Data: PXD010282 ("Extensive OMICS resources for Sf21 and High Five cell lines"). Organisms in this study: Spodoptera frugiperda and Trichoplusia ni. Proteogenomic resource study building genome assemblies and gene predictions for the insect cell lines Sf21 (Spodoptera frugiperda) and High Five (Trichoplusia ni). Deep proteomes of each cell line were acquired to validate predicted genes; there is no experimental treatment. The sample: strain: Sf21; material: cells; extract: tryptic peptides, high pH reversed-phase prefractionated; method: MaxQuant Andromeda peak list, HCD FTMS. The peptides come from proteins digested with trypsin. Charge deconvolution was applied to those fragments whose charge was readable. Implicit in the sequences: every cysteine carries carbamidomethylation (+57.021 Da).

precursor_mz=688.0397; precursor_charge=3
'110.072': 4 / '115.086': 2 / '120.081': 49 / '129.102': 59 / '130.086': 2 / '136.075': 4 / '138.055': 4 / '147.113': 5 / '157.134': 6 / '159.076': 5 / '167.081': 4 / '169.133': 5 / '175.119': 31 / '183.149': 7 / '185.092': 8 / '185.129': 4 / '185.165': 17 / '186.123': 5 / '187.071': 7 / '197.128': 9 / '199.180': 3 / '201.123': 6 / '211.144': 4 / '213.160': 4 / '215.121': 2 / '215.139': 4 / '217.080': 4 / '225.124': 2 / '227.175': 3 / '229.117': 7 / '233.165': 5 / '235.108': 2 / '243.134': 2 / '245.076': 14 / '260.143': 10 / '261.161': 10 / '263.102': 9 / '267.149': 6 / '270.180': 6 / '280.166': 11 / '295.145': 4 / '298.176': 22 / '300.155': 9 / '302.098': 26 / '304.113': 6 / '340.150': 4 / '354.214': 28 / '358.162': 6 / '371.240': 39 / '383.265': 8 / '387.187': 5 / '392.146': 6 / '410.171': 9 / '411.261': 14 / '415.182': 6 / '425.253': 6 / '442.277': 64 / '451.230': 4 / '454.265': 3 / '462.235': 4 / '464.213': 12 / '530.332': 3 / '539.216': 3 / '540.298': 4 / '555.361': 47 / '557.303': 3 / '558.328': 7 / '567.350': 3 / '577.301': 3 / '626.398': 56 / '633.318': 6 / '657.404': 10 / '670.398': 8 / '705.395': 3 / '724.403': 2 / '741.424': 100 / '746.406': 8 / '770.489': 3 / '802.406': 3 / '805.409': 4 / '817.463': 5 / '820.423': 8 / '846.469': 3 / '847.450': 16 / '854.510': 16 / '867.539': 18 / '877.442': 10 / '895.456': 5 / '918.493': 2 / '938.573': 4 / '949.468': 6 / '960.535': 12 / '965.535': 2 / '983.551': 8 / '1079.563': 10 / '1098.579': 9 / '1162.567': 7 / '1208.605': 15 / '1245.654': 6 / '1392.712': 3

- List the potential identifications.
  MKPSIIFFDEIDALAPVR 0.99

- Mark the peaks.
  120.081 -> imm. F | 157.134 -> int AL-CO | 159.076 -> int DA-CO | 167.081 -> int PS-H2O | 169.133 -> int PV-CO | 175.119 -> y1 | 185.092 -> int PS | 185.129 -> int AL | 186.123 -> y3++ | 187.071 -> int DA | 197.128 -> int PV | 199.180 -> int II-CO | 201.123 -> int SI | 215.139 -> int EI-CO | 217.080 -> int DE-CO | 225.124 -> int EI-H2O | 227.175 -> int II | 229.117 -> int ID | 233.165 -> int IF-CO | 235.108 -> int FD-CO | 243.134 -> int EI | 245.076 -> int DE | 260.143 -> b2 | 261.161 -> int IF | 263.102 -> int FD | 267.149 -> int FF-CO | 280.166 -> int PSI-H2O | 295.145 -> int FF | 298.176 -> int PSI | 300.155 -> int IDA | 340.150 -> int DEI-H2O | 354.214 -> y3-NH3 | 358.162 -> int DEI | 371.240 -> y3 | 392.146 -> int FDE | 410.171 -> int FFD | 411.261 -> int PSII | 425.253 -> y4-NH3 | 442.277 -> y4 | 539.216 -> int FFDE | 555.361 -> y5 | 558.328 -> int PSIIF | 626.398 -> y6 | 670.398 -> b6 | 705.395 -> int PSIIFF | 724.403 -> y7-NH3 | 741.424 -> y7 | 802.406 -> b14-NH3++ | 817.463 -> b7 | 854.510 -> y8 | 965.535 -> y9-H2O | 983.551 -> y9 | 1079.563 -> b9 | 1098.579 -> y10 | 1208.605 -> b10 | 1245.654 -> y11 | 1392.712 -> y12

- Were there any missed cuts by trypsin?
  No.

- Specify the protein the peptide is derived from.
  ATPase family AAA domain-containing protein 2 isoform X1 (LOC118272179, A0A9R0EU13, Spodoptera frugiperda), residues 538 to 555; the same sequence is also encoded elsewhere (other genes: 2).